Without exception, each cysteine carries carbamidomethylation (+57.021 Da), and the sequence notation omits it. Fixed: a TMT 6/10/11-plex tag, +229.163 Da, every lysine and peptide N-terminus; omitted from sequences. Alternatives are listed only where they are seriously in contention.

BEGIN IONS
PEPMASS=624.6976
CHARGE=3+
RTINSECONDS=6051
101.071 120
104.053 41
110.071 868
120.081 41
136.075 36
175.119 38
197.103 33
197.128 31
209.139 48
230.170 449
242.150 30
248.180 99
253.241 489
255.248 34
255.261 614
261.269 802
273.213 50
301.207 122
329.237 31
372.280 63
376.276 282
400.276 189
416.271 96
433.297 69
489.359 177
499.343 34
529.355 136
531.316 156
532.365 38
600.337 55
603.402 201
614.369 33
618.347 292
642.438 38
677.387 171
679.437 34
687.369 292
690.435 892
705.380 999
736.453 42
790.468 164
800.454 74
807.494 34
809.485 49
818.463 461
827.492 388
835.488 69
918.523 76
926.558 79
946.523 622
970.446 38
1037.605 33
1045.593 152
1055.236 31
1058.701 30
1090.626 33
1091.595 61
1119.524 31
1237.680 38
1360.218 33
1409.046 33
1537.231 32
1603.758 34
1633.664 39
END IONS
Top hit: AVMSSIQVHSNLK
Probability correct: 99%
Theoretical neutral mass: 1871.0704 Da | Error: +0.3 ppm | Bond coverage: 12 of 12 | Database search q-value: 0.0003
Fragment assignments: y1 at 376.276 | y2 at 489.359 | y3 at 603.402 | y4 at 690.435 | y5 at 827.492 | y6 at 926.558 | b1 at 301.207 | b2 at 400.276 | b3 at 531.316 | b4 at 618.347 | b5 at 705.380 | b6 at 818.463 | b7 at 946.523 | b8 at 1045.593 | y5-H2O at 809.485 | b4-H2O at 600.337 | b5-H2O at 687.369 | b6-H2O at 800.454 | a1 at 273.213 | a2 at 372.280 | a5 at 677.387 | a6 at 790.468 | a7 at 918.523 | internal IQ at 242.150 | imm(Q) at 101.071 | imm(M) at 104.053 | imm(H) at 110.071 | cleaved tag at 230.170

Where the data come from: Biological source: Mytilus galloprovincialis. The sample: run type: fraction series; material: gills; mixed conditions: control, solvent control (acetone) and TDCPP 10 µg/L at 7 and 28 days; extract: high pH reversed-phase peptide fraction; fraction: fraction 8. Proteins were digested with trypsin. Instrument for these spectra: LTQ Orbitrap Elite.